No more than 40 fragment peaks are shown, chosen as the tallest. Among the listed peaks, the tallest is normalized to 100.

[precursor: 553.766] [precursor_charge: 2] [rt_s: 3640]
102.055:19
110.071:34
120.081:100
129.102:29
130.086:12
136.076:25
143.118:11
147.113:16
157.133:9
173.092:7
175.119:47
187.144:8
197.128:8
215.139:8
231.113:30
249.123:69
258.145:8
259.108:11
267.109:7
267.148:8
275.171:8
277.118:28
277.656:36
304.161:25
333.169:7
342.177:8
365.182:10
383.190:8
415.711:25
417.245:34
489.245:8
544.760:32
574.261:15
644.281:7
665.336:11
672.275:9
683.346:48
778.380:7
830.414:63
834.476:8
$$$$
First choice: EFFEHIER
Reliability: confident
PTMs: none | Calculated mass: 1105.5193 Da | Cleavages seen: 7 of 7 | From protein: Dynein axonemal heavy chain 10 (DNAH10, Q8IVF4) | Location: 812-819
Annotated peaks: 102.055 -> a1, 110.071 -> imm(H), 120.081 -> imm(F), 175.119 -> y1, 249.123 -> a2, 259.108 -> b2-H2O, 267.109 -> int(EH), 277.118 -> b2, 277.656 -> y4 2+, 304.161 -> y2, 333.169 -> y5-H2O 2+, 342.177 -> y5 2+, 415.711 -> y6 2+, 417.245 -> y3, 489.245 -> y7 2+, 544.760 -> parent-H2O 2+, 665.336 -> y5-H2O, 672.275 -> b5-H2O, 683.346 -> y5, 830.414 -> y6

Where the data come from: The sample was taken from Homo sapiens. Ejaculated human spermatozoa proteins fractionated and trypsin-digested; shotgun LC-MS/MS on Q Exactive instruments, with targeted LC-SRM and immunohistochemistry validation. Sample conditions: material: ejaculated spermatozoa. The digesting enzyme was trypsin. Peptides were fragmented with HCD.